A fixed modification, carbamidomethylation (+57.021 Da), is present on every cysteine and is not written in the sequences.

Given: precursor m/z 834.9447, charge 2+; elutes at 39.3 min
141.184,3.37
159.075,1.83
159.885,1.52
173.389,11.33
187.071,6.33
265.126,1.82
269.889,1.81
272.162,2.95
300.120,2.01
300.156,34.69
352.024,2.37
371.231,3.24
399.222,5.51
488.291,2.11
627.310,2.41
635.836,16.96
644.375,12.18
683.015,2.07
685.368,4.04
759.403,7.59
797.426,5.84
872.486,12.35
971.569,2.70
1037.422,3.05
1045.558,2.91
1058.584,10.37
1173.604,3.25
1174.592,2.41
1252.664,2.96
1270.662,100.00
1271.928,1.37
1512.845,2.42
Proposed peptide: GELVPDSVIN[Deamidated]GVIAER
Confidence: 99%
Formula: C72H121N19O26
Precursor mass error: +1.1 ppm
Bonds covered: 10 of 15
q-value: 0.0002
Organism: Ferrimicrobium acidiphilum
Order not fixed by the main ion series: G1-E2, G11-V12, I13-R16
Annotated peaks:
- 159.075: a2
- 187.071: b2
- 272.162: a3
- 300.120: internal PDS
- 300.156: b3
- 371.231: a4
- 399.222: b4
- 488.291: y4
- 627.310: y12-NH3++
- 635.836: y12++
- 644.375: y6
- 685.368: y13++
- 759.403: y7
- 797.426: y15-H2O++
- 872.486: y8
- 971.569: y9
- 1058.584: y10
- 1173.604: y11
- 1252.664: y12-H2O
- 1270.662: y12

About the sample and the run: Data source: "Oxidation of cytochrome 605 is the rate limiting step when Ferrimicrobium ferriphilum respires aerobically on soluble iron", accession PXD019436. Sampled organism(s): Ferrimicrobium acidiphilum DSM 19497. Experimental condition: run type: fraction series; strain: DSM 19497; material: cells; fraction: basic reverse phase fraction 07. Proteins were cut into peptides with trypsin. Setup: Orbitrap Fusion, HCD.